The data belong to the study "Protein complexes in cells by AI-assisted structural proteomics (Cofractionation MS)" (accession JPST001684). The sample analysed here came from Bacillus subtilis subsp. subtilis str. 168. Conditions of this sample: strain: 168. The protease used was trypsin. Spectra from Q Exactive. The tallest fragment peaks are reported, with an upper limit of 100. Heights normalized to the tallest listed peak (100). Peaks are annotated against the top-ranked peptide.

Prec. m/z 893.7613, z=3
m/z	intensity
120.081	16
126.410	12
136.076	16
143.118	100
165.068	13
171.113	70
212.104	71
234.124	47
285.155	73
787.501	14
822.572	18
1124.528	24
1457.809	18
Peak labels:
120.081  imm. F
136.076  imm. Y
143.118  a2
171.113  b2
285.155  b3
1124.528  y19^2
Best candidate: AVNFYDVAYDLENALRGSEEFTR
Match confidence: 60%
Next best: none close